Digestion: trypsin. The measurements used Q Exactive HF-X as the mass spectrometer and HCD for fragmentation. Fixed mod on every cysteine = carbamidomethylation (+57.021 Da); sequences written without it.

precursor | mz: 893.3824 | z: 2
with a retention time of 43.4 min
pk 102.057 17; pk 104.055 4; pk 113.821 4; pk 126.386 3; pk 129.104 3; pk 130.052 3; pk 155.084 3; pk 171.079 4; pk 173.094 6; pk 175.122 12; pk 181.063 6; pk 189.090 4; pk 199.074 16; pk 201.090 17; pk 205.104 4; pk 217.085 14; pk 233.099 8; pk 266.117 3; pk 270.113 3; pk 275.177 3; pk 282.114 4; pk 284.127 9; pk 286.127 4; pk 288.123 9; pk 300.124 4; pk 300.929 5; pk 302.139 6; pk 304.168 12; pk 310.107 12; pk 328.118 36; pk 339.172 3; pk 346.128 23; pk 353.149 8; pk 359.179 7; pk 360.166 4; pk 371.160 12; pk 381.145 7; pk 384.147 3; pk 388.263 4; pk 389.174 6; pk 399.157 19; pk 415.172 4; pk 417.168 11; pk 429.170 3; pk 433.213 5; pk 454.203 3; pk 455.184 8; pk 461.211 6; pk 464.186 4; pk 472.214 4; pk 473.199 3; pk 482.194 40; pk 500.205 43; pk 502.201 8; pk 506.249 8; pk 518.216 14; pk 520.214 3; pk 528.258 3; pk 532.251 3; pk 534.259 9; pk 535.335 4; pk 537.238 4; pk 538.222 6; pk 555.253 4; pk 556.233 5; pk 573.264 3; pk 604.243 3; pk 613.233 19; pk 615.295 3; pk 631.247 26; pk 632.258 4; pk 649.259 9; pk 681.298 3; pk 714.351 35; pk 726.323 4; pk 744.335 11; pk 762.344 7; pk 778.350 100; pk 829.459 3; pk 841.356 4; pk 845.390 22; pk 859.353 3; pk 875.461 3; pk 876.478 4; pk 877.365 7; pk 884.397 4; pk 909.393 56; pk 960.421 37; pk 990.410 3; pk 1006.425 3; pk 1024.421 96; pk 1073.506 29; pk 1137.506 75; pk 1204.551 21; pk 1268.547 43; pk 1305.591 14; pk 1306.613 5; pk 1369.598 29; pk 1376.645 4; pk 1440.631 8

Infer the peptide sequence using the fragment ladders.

Charge 2+ and m/z 893.3824 put the neutral mass of the precursor at 1784.750 Da.

The y series goes from the C-terminus, and its starting value is water plus a proton (19.018):
y1 175.122: +156.104 = R
y2 304.168: +129.046 = E
y3 433.213: +129.045 = E
y4 534.259: +101.046 = T
y5 681.298: +147.039 = M(+15.99)
y6 778.350: +97.052 = P
y7 909.393: +131.043 = M
y8 1024.421: +115.028 = D
y9 1137.506: +113.085 = L/I
y10 1268.547: +131.041 = M
y11 1369.598: +101.051 = T
y12 1440.631: +71.033 = A
From the end of the y ladder to the whole peptide (MH+): 345.13 = a gap of unknown composition

For the b series, read from the N-terminus and start from a proton (1.007):
b2 217.085: +216.078 = maybe D + T, or E + S; order not shown
b3 346.128: +129.043 = E
b4 417.168: +71.040 = A
b5 518.216: +101.048 = T
b6 649.259: +131.043 = M
b7 762.344: +113.085 = L/I
b8 877.365: +115.021 = D

Putting the steps together: [gap 216.078]EATMLDMPM(+15.99)TEER. This is not a full sequence. Each L may be isoleucine.

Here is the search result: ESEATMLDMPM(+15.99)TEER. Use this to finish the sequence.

ES weighs 216.075, for the gap of 216.078.
Its calculated mass is 1784.727 Da, and the precursor gives 1784.750.

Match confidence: confident
Peak assignments:
ion	m/z
a1	102.057
immonium M	104.055
internal AT-H2O	155.084
internal AT	173.094
y1	175.122
a2	189.090
b2-H2O	199.074
internal EA	201.090
internal TM-CO	205.104
b2	217.085
internal TM	233.099
internal SEA-H2O	270.113
internal EAT-H2O	284.127
internal SEA	288.123
internal EAT	302.139
y2	304.168
b3-H2O	328.118
b3	346.128
internal MLD	360.166
a4	389.174
b4-H2O	399.157
b4	417.168
y3	433.213
internal TMLD	461.211
b5-H2O	500.205
b5	518.216
y4	534.259
b6-H2O	631.247
b6	649.259
y5	681.298
y6-CH4SO	714.351
b7-H2O	744.335
b7	762.344
y6	778.350
y7-CH4SO	845.390
b8-H2O	859.353
b8	877.365
y7	909.393
y8-CH4SO	960.421
b9-H2O	990.410
y8	1024.421
y9-CH4SO	1073.506
y9	1137.506
y10-CH4SO	1204.551
y10	1268.547
y11-CH4SO	1305.591
y11	1369.598
y12-CH4SO	1376.645
y12	1440.631